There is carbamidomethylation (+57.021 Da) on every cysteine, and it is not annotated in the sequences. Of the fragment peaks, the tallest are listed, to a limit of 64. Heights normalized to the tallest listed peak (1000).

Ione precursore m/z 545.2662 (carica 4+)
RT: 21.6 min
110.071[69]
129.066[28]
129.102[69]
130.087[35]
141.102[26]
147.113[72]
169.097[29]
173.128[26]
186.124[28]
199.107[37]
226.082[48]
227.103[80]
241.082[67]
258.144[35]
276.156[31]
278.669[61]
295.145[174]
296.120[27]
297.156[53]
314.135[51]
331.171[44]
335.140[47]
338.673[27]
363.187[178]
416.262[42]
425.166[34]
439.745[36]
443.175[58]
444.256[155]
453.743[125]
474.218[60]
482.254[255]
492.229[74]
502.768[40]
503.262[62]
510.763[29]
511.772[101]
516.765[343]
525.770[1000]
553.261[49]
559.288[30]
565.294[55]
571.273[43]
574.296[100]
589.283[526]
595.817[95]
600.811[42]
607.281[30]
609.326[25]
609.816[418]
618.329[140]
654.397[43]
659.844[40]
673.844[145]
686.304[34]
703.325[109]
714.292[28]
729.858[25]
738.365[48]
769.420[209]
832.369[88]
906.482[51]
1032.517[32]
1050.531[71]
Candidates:
- RSSLPLDHGSPAQENPESEK - 99%
Modified residues: none | Elemental formula: C90H144N28O35 | Calculated monoisotopic mass: 2177.0349 Da | Error: +0.4 ppm | Explained intensity: 83% | Precursor neutral mass: 2177.036 Da | Residues the ladder does not order: R1-S3, P5-L6
Ions assigned: H immonium = 110.071; y1-H2O = 129.102; y1-NH3 = 130.087; int. PA-CO = 141.102; y1 = 147.113; int. PA = 169.097; int. PE-CO = 199.107; int. PE = 227.103; y2-H2O = 258.144; y2 = 276.156; y5 2+ = 295.145; int. PAQ = 297.156; int. PES = 314.135; b3 = 331.171; y3 = 363.187; a4 = 416.262; int. PESE = 443.175; b4 = 444.256; b8 2+ = 453.743; y4-H2O = 474.218; b9 2+ = 482.254; y4 = 492.229; b10-H2O 2+ = 516.765; b10 2+ = 525.770; b11-H2O 2+ = 565.294; y5-H2O = 571.273; b11 2+ = 574.296; y5 = 589.283; b12-H2O 2+ = 600.811; int. PLDHGS = 607.281; b12 2+ = 609.816; b6 = 654.397; b13 2+ = 673.844; y6-NH3 = 686.304; y6 = 703.325; b14-NH3 2+ = 729.858; b14 2+ = 738.365; b7 = 769.420; y7 = 832.369; b8 = 906.482; b10-H2O = 1032.517; b10 = 1050.531

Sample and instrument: Sample details: run type: standard. The experiment used HCD for fragmentation. The peptides are synthetic standards.